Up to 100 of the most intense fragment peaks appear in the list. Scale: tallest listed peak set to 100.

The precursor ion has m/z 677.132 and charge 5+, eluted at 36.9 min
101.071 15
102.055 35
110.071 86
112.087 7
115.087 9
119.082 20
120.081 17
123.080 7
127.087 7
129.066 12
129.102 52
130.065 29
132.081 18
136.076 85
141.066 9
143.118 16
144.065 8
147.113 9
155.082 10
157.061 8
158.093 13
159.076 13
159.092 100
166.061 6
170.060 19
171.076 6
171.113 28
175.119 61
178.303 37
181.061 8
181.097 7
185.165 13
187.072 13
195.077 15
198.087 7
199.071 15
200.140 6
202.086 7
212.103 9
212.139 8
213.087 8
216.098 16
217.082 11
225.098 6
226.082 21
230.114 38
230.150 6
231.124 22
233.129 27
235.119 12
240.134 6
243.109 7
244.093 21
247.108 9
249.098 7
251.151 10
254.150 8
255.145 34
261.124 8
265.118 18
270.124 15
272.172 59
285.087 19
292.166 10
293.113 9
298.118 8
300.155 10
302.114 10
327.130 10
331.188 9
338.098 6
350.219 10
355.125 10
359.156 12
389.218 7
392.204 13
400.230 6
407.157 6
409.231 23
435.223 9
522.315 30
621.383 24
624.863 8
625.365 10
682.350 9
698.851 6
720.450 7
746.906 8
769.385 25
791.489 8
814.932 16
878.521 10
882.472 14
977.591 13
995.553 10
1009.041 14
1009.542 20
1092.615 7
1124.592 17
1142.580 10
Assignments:
  101.07 Q immonium
  102.06 E immonium
  110.07 H immonium
  112.09 R-NH3 immonium
  136.08 Y immonium
  143.12 a2
  158.09 y1-NH3
  159.09 W immonium
  171.11 b2
  175.12 y1
  255.15 y2-NH3
  272.17 y2
  300.16 b3
  350.22 internal-VIH
  389.22 internal-PYK
  392.20 y3-NH3
  407.16 internal-NEY
  409.23 y3
  522.32 y4
  621.38 y5
  624.86 y11²⁺
  625.37 y11²⁺ iso1
  720.45 y6
  791.49 y7
  814.93 y14²⁺
  878.52 y8
  977.59 y9
  1009.04 y17²⁺
  1009.54 y17²⁺ iso1
  1092.62 y10
First choice: LGEWDTQNEYEPYKHQDRDVSAVVIHPR (0.99)
Calculated mass: 3380.6174 Da | Matched intensity: 46% | Order not fixed by the main ion series: L1-G2, W4-E11, P12-K14, H15-D17

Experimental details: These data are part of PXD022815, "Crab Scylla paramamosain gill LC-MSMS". Origin (species): Scylla paramamosain. Protease for the digest: trypsin. Fragmentation by HCD; spectra measured on Orbitrap Fusion Lumos.